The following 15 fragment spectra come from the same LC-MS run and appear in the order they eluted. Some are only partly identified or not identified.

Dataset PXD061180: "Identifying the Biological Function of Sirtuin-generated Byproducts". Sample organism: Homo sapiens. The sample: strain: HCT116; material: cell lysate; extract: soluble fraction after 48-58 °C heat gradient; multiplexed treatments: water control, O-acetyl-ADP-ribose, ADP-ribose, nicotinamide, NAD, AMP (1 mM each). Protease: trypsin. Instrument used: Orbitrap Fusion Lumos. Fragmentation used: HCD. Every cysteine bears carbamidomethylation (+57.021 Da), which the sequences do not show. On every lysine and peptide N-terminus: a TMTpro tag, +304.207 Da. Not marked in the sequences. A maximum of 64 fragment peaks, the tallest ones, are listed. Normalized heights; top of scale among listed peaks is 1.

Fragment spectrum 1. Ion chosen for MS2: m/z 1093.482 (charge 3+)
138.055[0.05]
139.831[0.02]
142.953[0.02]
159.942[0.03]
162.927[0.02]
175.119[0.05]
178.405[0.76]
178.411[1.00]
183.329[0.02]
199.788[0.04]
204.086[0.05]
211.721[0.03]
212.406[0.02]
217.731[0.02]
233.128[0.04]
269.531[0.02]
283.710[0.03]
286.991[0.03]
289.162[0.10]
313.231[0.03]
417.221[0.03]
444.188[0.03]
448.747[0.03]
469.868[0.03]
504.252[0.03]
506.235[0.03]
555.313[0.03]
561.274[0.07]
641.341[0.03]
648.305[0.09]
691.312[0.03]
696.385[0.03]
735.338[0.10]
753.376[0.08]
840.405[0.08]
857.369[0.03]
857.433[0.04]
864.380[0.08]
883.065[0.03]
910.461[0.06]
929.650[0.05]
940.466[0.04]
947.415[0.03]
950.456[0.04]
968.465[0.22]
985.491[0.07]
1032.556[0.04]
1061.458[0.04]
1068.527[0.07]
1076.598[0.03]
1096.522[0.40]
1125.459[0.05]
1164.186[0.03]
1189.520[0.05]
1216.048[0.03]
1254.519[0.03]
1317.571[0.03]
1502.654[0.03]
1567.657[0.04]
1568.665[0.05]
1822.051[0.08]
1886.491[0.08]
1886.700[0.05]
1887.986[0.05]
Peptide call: not identified

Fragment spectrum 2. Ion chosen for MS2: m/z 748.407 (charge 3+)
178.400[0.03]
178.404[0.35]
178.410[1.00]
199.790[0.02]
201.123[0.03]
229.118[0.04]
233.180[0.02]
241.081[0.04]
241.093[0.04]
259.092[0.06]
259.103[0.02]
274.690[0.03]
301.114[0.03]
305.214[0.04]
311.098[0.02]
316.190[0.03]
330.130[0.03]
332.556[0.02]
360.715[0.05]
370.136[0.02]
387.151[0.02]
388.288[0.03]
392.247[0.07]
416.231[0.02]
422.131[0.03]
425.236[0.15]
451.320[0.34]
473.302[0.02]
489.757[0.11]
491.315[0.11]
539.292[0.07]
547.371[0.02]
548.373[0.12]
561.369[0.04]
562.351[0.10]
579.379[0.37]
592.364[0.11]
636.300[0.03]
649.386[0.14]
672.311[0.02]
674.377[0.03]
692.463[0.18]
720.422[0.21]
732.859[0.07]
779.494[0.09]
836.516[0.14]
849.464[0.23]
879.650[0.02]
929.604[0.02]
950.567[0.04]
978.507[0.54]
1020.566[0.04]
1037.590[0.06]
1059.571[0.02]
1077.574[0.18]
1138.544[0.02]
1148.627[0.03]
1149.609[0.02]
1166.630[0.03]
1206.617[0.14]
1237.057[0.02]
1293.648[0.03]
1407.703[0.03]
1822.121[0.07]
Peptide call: SVTGAEEVESNGSLQK
Confidence in the match: very strong
Monoisotopic mass: 2242.1938 Da; Taxon: Homo sapiens
Peak identities: int. VT at 201.123, int. EV at 229.118, int. EE-H2O at 241.081, int. SNG-H2O at 241.093, int. EE at 259.092, int. SNG at 259.103, intact tag at 305.214, int. AEE at 330.130, int. GAEE at 387.151, b1 at 392.247, y1 at 451.320, b2-H2O at 473.302, b2 at 491.315, y2-H2O at 561.369, y2-NH3 at 562.351, y2 at 579.379, b3 at 592.364, b4 at 649.386, y3 at 692.463, b5 at 720.422, y4 at 779.494, y5 at 836.516, b6 at 849.464, y6 at 950.567, b7 at 978.507, y7-NH3 at 1020.566, y7 at 1037.590, b8-H2O at 1059.571, b8 at 1077.574, y8-H2O at 1148.627, y8-NH3 at 1149.609, y8 at 1166.630, b9 at 1206.617, b10 at 1293.648, b11 at 1407.703

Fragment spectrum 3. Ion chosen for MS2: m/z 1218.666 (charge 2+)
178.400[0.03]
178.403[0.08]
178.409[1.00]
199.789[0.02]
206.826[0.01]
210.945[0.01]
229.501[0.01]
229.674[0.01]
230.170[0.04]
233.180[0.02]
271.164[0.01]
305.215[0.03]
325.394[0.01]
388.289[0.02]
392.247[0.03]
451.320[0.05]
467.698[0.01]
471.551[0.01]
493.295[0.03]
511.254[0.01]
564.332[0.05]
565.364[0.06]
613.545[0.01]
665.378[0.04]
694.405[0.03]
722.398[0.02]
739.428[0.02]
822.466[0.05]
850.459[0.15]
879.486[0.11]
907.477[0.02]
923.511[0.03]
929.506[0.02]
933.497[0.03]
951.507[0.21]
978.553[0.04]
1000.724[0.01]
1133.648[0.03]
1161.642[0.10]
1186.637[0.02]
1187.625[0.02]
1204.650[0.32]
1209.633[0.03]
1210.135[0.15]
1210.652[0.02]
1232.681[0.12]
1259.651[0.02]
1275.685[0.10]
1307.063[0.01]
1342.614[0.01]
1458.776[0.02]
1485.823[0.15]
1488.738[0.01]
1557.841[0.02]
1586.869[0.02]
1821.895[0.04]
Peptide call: STATGQTPLAPEVGGAENK
Confidence in the match: very strong
Monoisotopic mass: 2435.3153 Da; Taxon: Homo sapiens
Peak identities: intact tag at 305.215, b1 at 392.247, y1 at 451.320, b2 at 493.295, int. PEVGGA at 511.254, b3 at 564.332, y2 at 565.364, b4 at 665.378, y3 at 694.405, b5 at 722.398, y5 at 822.466, b6 at 850.459, y6 at 879.486, a7 at 923.511, b7-H2O at 933.497, b7 at 951.507, y7 at 978.553, a9 at 1133.648, b9 at 1161.642, y9-H2O at 1186.637, y9-NH3 at 1187.625, y9 at 1204.650, b10 at 1232.681, y10 at 1275.685, b12 at 1458.776, y12 at 1485.823, b13 at 1557.841, y13 at 1586.869

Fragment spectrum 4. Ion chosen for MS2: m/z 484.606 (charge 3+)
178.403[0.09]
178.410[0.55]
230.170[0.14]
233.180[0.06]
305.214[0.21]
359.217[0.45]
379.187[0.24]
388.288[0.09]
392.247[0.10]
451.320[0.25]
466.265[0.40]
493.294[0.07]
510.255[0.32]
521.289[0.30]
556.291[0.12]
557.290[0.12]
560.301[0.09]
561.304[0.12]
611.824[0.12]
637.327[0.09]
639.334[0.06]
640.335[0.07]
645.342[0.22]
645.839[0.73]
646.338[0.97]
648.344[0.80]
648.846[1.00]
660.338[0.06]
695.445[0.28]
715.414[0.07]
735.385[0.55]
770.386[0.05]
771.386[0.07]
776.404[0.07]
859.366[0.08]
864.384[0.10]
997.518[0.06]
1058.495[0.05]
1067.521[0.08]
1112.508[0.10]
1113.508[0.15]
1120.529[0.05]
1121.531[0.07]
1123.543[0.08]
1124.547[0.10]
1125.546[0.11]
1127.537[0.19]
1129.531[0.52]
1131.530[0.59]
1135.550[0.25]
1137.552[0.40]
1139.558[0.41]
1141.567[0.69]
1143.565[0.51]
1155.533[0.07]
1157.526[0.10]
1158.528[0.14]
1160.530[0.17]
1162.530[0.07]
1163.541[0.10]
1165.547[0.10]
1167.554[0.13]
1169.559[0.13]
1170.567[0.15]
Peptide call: no reliable match

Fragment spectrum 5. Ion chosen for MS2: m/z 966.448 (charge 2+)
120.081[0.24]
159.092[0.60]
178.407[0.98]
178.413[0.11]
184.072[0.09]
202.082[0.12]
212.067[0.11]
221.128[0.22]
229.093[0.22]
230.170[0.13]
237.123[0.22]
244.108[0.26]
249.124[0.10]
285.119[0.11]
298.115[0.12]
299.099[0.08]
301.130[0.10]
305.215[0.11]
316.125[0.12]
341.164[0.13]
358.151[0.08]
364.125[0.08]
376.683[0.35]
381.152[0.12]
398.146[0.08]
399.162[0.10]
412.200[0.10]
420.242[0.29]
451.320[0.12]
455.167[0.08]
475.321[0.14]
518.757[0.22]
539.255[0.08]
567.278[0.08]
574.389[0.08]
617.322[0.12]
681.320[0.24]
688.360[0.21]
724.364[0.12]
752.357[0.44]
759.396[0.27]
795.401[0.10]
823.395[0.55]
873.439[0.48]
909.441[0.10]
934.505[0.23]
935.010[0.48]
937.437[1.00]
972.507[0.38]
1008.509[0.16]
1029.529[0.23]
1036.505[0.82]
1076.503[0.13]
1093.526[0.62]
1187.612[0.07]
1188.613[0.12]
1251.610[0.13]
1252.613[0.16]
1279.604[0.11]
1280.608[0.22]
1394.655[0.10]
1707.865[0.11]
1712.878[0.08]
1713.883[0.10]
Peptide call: DM[+15.9949]NAANVGWNNSTFA
Confidence in the match: very strong
Monoisotopic mass: 1930.8804 Da; Taxon: Homo sapiens
Peak identities: immonium F at 120.081, immonium W at 159.092, y2 at 237.123, int. NNS-H2O at 298.115, intact tag at 305.215, int. NNS at 316.125, int. GWN at 358.151, b1 at 420.242, b2 at 567.278, b3-CH4SO at 617.322, b3 at 681.320, b4-CH4SO at 688.360, a4 at 724.364, b4 at 752.357, b5-CH4SO at 759.396, a5 at 795.401, b5 at 823.395, b6-CH4SO at 873.439, a6 at 909.441, b6 at 937.437, b7-CH4SO at 972.507, a7 at 1008.509, b8-CH4SO at 1029.529, b7 at 1036.505, b8-NH3 at 1076.503, b8 at 1093.526, a9 at 1251.610, a9 M+1 at 1252.613, b9 at 1279.604

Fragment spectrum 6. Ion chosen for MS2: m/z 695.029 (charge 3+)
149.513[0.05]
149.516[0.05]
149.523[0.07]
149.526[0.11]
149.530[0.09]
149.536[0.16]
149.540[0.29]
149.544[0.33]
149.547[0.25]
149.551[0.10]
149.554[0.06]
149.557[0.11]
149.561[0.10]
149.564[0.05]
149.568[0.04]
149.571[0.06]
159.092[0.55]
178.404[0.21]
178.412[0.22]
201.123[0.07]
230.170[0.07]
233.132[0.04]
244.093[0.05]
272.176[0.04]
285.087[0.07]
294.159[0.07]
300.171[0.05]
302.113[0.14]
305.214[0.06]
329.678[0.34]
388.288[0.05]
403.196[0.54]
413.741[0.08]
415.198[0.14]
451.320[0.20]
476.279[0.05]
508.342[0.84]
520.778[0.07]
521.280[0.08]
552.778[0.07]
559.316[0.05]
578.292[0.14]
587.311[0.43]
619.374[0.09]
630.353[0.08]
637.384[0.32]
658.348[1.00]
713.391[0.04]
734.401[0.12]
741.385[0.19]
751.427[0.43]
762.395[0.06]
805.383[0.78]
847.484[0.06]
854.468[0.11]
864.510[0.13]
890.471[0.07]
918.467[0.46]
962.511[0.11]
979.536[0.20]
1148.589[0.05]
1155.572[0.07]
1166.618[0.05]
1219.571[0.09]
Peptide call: D[-18.0106]GQAM[+15.9949]LWDLNEGK
Confidence in the match: strong
Monoisotopic mass: 2082.0701 Da; Taxon: Homo sapiens
Peak identities: immonium W at 159.092, int. NE at 244.093, int. LW-CO at 272.176, int. LW at 300.171, int. WD at 302.113, intact tag at 305.214, int. LWD at 415.198, y1 at 451.320, y2 at 508.342, a3 at 559.316, b3 at 587.311, y3-H2O at 619.374, a4 at 630.353, y3 at 637.384, b4 at 658.348, y4-NH3 at 734.401, b5-CH4SO at 741.385, y4 at 751.427, b5 at 805.383, y5-NH3 at 847.484, b6-CH4SO at 854.468, y5 at 864.510, a6 at 890.471, b6 at 918.467, y6-NH3 at 962.511, y6 at 979.536, y7-NH3 at 1148.589, b8-CH4SO at 1155.572, b8 at 1219.571

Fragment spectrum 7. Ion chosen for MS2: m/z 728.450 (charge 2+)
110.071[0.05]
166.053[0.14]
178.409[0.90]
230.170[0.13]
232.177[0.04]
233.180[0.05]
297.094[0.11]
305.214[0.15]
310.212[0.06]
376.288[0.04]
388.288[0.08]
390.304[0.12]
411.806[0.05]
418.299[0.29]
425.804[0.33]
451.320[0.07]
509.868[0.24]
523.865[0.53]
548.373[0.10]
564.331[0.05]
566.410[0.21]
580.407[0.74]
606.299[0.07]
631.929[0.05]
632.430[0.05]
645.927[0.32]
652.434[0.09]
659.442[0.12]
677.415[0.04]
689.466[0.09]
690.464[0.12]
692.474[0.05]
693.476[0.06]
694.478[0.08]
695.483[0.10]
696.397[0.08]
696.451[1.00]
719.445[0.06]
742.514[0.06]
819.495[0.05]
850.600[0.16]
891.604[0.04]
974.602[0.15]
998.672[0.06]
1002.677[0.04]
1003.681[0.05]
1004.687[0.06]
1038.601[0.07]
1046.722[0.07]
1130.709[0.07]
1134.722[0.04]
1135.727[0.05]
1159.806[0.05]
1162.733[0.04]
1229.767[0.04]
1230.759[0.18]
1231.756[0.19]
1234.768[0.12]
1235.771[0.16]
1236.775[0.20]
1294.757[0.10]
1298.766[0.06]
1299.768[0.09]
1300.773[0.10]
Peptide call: IKPVLMM[+15.9949]
Confidence in the match: strong
Monoisotopic mass: 1454.8850 Da; Taxon: Homo sapiens
Peak identities: y1 at 166.053, y2 at 297.094, intact tag at 305.214, int. PVL at 310.212, a1 at 390.304, b1 at 418.299, b4 2+ at 523.865, b5 2+ at 580.407, y5 at 606.299, b6 2+ at 645.927, p-CH4SO 2+ at 696.451, p-H2O 2+ at 719.445, int. KPVL at 742.514, b2 at 850.600, y6-CH4SO at 974.602, y6 at 1038.601, b4 at 1046.722, b5 at 1159.806

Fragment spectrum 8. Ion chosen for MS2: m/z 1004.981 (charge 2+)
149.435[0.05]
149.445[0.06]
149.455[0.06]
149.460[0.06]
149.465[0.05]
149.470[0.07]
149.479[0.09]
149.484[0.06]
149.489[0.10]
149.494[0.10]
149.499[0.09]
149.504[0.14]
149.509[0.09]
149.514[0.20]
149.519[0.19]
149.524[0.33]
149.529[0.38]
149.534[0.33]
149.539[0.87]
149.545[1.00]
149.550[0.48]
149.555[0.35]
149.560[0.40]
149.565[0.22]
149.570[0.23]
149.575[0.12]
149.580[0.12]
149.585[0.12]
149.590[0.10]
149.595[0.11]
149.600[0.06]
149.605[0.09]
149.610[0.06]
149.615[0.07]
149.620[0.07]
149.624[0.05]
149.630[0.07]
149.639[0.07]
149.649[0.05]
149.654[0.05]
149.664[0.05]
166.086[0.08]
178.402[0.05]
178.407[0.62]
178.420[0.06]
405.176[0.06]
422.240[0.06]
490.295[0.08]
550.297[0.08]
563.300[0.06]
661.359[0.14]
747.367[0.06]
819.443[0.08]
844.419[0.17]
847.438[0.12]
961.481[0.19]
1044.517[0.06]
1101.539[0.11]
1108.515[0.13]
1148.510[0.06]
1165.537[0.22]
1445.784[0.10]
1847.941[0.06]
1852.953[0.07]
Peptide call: GQGNWNM[+15.9949]GPPGGLQEF
Confidence in the match: strong
Monoisotopic mass: 2007.9434 Da; Taxon: Homo sapiens
Peak identities: y1 at 166.086, y3-H2O at 405.176, b2 at 490.295, b4 at 661.359, y7 at 747.367, a5 at 819.443, y8 at 844.419, b5 at 847.438, b6 at 961.481, b7-CH4SO at 1044.517, b8-CH4SO at 1101.539, b7 at 1108.515, b8-NH3 at 1148.510, b8 at 1165.537

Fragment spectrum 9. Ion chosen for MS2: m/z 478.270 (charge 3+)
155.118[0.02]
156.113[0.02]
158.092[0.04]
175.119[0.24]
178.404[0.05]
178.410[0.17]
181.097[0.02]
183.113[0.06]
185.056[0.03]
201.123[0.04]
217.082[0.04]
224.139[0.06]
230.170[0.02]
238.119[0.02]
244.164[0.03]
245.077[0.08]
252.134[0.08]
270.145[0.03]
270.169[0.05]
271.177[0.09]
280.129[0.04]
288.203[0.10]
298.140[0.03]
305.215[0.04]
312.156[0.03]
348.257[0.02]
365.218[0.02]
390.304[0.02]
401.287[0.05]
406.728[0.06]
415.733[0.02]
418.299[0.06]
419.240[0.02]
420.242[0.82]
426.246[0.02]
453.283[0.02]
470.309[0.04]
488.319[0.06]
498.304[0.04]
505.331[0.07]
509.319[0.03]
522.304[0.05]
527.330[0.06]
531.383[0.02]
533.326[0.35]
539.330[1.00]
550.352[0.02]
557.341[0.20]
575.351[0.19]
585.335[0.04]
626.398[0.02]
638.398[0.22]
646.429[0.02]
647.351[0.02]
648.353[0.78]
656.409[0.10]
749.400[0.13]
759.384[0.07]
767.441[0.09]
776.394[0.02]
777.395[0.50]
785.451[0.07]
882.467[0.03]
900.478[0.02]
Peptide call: unassigned

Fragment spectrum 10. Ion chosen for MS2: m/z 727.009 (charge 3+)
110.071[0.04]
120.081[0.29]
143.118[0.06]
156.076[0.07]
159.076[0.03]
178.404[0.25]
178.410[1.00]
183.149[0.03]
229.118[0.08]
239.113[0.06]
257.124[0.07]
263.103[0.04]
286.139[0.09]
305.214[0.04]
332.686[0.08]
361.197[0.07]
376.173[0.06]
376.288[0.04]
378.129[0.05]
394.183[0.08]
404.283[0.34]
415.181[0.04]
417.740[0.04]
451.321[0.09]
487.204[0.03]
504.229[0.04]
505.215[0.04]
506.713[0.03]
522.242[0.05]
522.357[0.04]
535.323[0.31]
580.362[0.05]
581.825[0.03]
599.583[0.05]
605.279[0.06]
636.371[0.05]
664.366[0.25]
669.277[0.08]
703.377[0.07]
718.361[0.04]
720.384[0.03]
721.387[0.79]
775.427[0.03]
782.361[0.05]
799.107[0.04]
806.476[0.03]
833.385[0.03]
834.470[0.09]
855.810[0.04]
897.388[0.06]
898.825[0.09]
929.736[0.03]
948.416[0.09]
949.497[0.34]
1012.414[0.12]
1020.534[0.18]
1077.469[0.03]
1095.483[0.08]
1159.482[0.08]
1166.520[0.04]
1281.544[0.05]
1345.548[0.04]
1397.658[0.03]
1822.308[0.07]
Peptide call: VMEGLDAFDDLM[+15.9949]QHTH
Confidence in the match: very strong
Monoisotopic mass: 2178.0046 Da; Taxon: Homo sapiens
Peak identities: immonium H at 110.071, immonium F at 120.081, y1 at 156.076, int. LD at 229.118, y2-H2O at 239.113, y2 at 257.124, int. FD at 263.103, int. GLD at 286.139, intact tag at 305.214, y3-H2O at 376.173, a1 at 376.288, int. FDD at 378.129, y3 at 394.183, b1 at 404.283, int. EGLD at 415.181, y4-H2O at 504.229, y4-NH3 at 505.215, y8 2+ at 506.713, y4 at 522.242, b2 at 535.323, y5-CH4SO at 605.279, a3 at 636.371, b3 at 664.366, y5 at 669.277, b4-H2O at 703.377, y6-CH4SO at 718.361, b4 at 721.387, y6 at 782.361, a5 at 806.476, y7-CH4SO at 833.385, b5 at 834.470, y7 at 897.388, y8-CH4SO at 948.416, b6 at 949.497, y8 at 1012.414, b7 at 1020.534, y9-CH4SO at 1095.483, y9 at 1159.482, y10-CH4SO at 1166.520, y11-CH4SO at 1281.544, y11 at 1345.548, b10 at 1397.658

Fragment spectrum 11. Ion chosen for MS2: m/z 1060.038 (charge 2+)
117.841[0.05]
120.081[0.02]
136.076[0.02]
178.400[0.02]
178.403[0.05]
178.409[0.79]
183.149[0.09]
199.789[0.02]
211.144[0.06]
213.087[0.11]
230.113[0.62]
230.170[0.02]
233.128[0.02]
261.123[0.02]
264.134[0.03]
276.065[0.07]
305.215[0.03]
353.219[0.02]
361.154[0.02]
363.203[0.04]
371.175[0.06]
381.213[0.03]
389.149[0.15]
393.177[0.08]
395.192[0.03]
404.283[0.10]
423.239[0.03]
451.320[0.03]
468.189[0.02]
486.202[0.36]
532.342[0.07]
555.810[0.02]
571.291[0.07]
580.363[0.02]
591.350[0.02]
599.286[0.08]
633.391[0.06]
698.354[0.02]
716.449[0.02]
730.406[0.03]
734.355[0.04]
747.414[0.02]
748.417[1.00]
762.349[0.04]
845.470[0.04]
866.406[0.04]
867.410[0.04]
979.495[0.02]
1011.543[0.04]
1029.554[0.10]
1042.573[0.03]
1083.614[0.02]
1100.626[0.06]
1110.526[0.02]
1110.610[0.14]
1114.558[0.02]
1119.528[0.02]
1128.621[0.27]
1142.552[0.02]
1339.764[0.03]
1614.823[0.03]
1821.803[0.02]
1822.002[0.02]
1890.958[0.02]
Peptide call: VQTDPPSVPICDLYPN
Confidence in the match: very strong
Monoisotopic mass: 2118.0628 Da; Taxon: Homo sapiens
Peak identities: immonium Y at 136.076, int. PI-CO at 183.149, int. PI at 211.144, y2-NH3 at 213.087, y2 at 230.113, int. YP-CO at 233.128, int. YP at 261.123, int. CD at 276.065, intact tag at 305.215, int. PIC at 371.175, int. PPSV at 381.213, int. ICD at 389.149, y3 at 393.177, b1 at 404.283, int. PICD at 486.202, b2 at 532.342, int. PPSVPI at 591.350, int. PICDL at 599.286, b3 at 633.391, b4-H2O at 730.406, b4 at 748.417, int. PICDLY at 762.349, b5 at 845.470, b7-H2O at 1011.543, b7 at 1029.554, a8 at 1100.626, b8-H2O at 1110.610, b8 at 1128.621

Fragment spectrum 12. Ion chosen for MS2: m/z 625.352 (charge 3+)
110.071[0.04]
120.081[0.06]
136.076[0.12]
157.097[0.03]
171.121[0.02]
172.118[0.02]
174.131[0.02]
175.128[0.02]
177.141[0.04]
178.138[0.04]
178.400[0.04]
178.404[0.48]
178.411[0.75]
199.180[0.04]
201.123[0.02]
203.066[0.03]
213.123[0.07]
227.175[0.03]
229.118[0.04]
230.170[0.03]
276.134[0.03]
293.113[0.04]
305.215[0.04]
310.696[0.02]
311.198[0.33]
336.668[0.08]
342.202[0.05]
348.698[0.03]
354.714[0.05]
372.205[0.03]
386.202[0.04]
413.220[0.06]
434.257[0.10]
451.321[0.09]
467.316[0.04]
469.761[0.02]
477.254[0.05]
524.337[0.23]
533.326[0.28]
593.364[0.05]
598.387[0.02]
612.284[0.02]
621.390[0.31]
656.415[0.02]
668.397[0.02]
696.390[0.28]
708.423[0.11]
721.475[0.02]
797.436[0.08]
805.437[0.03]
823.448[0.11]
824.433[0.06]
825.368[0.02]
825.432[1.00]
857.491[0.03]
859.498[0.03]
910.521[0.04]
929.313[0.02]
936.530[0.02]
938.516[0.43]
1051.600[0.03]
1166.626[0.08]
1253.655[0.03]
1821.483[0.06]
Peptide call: unassigned

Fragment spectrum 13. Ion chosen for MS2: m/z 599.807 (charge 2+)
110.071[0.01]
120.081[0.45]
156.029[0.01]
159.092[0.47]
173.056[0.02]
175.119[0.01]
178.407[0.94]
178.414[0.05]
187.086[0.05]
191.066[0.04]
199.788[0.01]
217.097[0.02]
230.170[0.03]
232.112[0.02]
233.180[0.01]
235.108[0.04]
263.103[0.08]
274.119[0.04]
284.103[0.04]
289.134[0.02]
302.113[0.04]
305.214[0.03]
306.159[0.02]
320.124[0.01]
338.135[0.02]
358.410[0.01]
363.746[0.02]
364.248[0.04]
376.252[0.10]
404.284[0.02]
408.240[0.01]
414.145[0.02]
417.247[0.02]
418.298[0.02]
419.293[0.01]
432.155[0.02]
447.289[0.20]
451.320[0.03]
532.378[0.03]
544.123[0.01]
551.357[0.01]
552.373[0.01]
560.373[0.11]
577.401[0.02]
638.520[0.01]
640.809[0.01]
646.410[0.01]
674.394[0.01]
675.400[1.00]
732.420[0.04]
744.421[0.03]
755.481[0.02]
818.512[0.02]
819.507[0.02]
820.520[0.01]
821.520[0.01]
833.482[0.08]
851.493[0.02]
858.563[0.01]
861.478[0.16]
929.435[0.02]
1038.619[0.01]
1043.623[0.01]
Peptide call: AAIDWFDG
Confidence in the match: very strong
Monoisotopic mass: 1197.5991 Da
Peak identities: immonium F at 120.081, immonium W at 159.092, y2-H2O at 173.056, y2 at 191.066, int. FD-CO at 235.108, int. FD at 263.103, int. DW-CO at 274.119, int. DW at 302.113, intact tag at 305.214, y3-H2O at 320.124, y3 at 338.135, b1 at 376.252, a2 at 419.293, b2 at 447.289, a3 at 532.378, b3 at 560.373, b4 at 675.400, a5 at 833.482, b5 at 861.478

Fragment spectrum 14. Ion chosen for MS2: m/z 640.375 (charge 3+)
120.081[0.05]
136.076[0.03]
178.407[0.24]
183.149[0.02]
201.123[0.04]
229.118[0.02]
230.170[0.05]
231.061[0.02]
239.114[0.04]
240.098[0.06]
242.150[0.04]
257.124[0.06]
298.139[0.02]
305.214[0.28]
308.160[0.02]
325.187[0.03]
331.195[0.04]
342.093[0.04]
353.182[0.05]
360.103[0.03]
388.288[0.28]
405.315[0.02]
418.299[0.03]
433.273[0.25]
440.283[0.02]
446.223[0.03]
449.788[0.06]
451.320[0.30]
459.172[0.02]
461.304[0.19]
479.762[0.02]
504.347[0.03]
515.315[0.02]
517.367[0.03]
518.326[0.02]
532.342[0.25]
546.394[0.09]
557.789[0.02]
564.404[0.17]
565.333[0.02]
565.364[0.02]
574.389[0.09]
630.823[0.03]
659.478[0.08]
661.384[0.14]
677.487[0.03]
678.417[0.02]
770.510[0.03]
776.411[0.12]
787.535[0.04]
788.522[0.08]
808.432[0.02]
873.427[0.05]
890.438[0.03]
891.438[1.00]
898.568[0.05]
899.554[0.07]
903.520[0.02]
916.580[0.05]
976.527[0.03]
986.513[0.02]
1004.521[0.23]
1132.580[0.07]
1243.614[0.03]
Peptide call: no confident match

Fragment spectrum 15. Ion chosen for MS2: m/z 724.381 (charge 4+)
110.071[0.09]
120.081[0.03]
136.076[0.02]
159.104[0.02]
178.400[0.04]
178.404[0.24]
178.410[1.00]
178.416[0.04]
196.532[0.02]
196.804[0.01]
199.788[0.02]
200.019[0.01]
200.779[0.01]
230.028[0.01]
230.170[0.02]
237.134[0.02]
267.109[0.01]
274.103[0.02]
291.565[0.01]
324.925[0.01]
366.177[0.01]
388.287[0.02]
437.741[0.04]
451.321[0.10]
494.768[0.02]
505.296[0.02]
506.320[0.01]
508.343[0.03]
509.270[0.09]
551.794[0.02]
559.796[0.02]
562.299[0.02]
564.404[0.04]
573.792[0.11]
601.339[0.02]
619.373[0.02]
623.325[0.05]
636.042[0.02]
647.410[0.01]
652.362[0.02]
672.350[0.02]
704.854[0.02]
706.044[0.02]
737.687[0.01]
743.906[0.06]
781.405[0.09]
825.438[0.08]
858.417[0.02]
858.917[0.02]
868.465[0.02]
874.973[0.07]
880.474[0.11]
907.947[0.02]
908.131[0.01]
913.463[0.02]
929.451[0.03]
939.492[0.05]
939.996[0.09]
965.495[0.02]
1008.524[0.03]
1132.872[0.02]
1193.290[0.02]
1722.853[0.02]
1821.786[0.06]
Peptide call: AEFEVHEVYAVDVLVSSGEGK + a sodium ion in place of a proton (+21.982 Da) (site open)
Confidence in the match: strong
Taxon: Homo sapiens
Peak identities: immonium H at 110.071, immonium F at 120.081, immonium Y at 136.076, int. SGE at 274.103, int. EVH at 366.177, y1 at 451.321, b2 at 505.296, y2 at 508.343, b6 2+ at 509.270, b7 2+ at 573.792, y3-H2O at 619.373, b8 2+ at 623.325, b3 at 652.362, y16 3+ at 672.350, b9 2+ at 704.854, y12 2+ at 743.906, b4 at 781.405, y13 2+ at 825.438, b12 2+ at 858.417, b12 2+ M+1 at 858.917, y6 at 868.465, y14 2+ at 874.973, b5 at 880.474, b13 2+ at 907.947, y15 2+ at 939.492, y15 2+ M+1 at 939.996